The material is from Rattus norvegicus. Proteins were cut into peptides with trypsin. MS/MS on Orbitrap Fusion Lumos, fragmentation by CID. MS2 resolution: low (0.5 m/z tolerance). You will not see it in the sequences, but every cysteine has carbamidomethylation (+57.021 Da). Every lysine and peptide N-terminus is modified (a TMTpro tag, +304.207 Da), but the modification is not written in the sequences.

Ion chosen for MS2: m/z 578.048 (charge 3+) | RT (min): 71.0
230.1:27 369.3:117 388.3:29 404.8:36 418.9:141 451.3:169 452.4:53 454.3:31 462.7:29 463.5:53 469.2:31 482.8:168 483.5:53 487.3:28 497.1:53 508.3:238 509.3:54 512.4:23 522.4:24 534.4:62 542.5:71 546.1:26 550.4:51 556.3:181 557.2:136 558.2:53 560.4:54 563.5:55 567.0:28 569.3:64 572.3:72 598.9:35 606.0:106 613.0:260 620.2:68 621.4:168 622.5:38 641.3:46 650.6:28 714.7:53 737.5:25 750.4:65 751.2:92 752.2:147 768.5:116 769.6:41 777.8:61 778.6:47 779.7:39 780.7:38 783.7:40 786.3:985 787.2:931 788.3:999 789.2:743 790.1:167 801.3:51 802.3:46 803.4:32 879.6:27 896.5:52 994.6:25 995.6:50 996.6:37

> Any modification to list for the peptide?
The answer is no.

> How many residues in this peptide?
The peptide is 7 residues long.

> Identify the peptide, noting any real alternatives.
KVQFLGK (confidence 0.99)

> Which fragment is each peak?
369.3 (b1++), 418.9 (b2++), 451.3 (y1+), 452.4 (y1+ isotope), 482.8 (b3++), 508.3 (y2+), 509.3 (y2+ isotope), 556.3 (b4++), 613.0 (b5++), 621.4 (y3+), 622.5 (y3+ isotope), 737.5 (b1+), 768.5 (y4+), 769.6 (y4+ isotope), 896.5 (y5+), 995.6 (y6+), 996.6 (y6+ isotope)

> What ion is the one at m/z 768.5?
Ion y4+ is the peak at m/z 768.5: the last 4 residues (FLGK), charge 1+.